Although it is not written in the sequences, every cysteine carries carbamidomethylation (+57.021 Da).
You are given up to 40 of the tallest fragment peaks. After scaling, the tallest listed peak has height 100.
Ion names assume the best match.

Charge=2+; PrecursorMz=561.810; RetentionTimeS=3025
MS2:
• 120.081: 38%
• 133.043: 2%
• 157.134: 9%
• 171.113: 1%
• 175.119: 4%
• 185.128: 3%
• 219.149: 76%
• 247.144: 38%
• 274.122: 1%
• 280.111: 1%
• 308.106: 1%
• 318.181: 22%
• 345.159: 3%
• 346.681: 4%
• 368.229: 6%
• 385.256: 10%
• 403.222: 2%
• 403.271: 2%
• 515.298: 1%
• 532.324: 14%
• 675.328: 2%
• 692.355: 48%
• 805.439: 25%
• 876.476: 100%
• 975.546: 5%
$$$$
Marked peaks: 175.119 is y_1 +R; 385.256 is y_3 +PL; 532.324 is y_4 +F; 692.355 is y_5 +C; 346.681 is y_5 2+; 805.439 is y_6 +I; 403.222 is y_6 2+; 876.476 is y_7 +A; 975.546 is y_8 +V; 247.144 is b_2 +FV; 318.181 is b_3 +A; 368.229 is y_3-NH3; 515.298 is y_4-NH3; 675.328 is y_5-NH3; 219.149 is a_2; 157.134 is AI-CO internal; 171.113 is VA internal; 185.128 is AI internal; 274.122 is IC internal; 280.111 is CF-CO internal; 308.106 is CF internal; 345.159 is AIC internal; 120.081 is immonium F; 133.043 is immonium C(cam)
Leading candidate: FVAICFPLR
How sure: 99%
Modified residues: only the fixed ones; Molecular formula: C54H83N13O11S; Share of listed intensity explained: 100%; Bond coverage: 7 of 8; Stretches of unproven order: P7-L8

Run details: Sample conditions: run type: standard. Peptides were fragmented with HCD. The peptides are synthetic standards.